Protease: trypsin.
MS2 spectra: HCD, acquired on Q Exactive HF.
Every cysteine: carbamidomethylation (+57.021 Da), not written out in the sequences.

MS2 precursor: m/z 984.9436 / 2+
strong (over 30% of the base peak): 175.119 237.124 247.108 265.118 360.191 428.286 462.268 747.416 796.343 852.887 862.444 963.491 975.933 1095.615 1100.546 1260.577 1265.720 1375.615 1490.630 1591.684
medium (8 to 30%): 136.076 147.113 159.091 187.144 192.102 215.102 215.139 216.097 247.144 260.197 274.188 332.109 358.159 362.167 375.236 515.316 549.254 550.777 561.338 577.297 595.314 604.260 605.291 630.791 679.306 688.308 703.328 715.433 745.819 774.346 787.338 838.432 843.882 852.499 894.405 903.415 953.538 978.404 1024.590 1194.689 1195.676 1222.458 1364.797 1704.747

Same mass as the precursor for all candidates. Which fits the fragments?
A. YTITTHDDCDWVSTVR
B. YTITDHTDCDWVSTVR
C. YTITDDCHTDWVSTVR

Answer: C
Matching the b and y ions to the spectrum gives 16 for A, 18 for B and 23 for C.

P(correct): 99%
Assigned peaks: 136.076: imm. Y, 159.091: imm. W, 175.119: y1+, 187.144: internal-TI-CO, 215.139: internal-TI, 237.124: a2+, 247.108: b2-H2O+, 265.118: b2+, 274.188: y2+, 332.109: internal-TDD, 360.191: b3-H2O+, 375.236: y3+, 462.268: y4+, 550.777: y9++, 561.338: y5+, 630.791: y10++, 679.306: y11-H2O++, 688.308: y11++, 745.819: y12++, 747.416: y6+, 787.338: y13-H2O++, 796.343: y13++, 843.882: y14-H2O++, 852.887: y14++, 862.444: y7+, 894.405: y15-H2O++, 903.415: y15++, 963.491: y8+, 975.933: prec-H2O++, 1100.546: y9+, 1222.458: b10+, 1260.577: y10+, 1375.615: y11+, 1490.630: y12+, 1591.684: y13+, 1704.747: y14+